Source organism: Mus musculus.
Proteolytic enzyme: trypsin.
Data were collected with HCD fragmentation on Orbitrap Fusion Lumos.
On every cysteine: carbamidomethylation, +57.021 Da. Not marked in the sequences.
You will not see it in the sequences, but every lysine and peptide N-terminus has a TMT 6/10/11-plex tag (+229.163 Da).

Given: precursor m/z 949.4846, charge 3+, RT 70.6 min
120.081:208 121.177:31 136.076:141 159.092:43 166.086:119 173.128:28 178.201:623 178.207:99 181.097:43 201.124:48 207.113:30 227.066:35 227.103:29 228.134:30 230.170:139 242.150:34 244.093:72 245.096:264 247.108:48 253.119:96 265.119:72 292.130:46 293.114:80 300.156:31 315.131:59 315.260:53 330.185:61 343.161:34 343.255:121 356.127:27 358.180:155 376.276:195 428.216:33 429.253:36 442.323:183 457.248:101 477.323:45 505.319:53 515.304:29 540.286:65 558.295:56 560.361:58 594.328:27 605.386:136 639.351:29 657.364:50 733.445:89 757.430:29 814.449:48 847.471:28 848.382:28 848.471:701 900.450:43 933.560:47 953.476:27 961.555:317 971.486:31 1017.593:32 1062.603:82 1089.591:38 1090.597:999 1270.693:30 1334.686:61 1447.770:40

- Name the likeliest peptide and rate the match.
  IVYQDIEPM(ox)IVTVQDALQYESF
Certainty: 98%
Alternatives: none found

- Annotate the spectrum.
  m/z 1090.597: b_7
m/z 848.471: b_5
m/z 961.555: b_6
m/z 245.096: int(PM(ox))
m/z 120.081: immonium F
m/z 442.323: b_2
m/z 358.180: int(PM(ox)I)
m/z 136.076: immonium Y
m/z 230.170: intact tag
m/z 605.386: b_3
m/z 343.255: b_1
m/z 166.086: y_1
m/z 457.248: int(PM(ox)IV)
m/z 253.119: y_2
m/z 733.445: b_4
m/z 1062.603: a_7
m/z 293.114: int(YE)
m/z 265.119: int(YE-CO)
m/z 244.093: int(QD)
m/z 1334.686: b_9
m/z 315.131: int(QDA)
m/z 558.295: int(PM(ox)IVT)
m/z 315.260: a_1
m/z 657.364: int(PM(ox)IVTV)
m/z 201.124: int(VT)
m/z 933.560: a_6
m/z 292.130: int(YQ)
m/z 1447.770: b_10
m/z 242.150: int(LQ)
m/z 343.161: int(VQD)
m/z 428.216: int(QDAL)
m/z 300.156: int(DAL)
m/z 1270.693: b_9-CH4SO
m/z 228.134: int(VQ)
m/z 227.103: int(EP)
m/z 173.128: int(VT-CO)

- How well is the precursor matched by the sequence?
  m/z (calc) = 949.4839; error = +0.7 ppm.

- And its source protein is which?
  Aldehyde oxidase 3 (Aox3, G3X982), residues 691 to 712.

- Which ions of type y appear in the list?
  y1 and y2.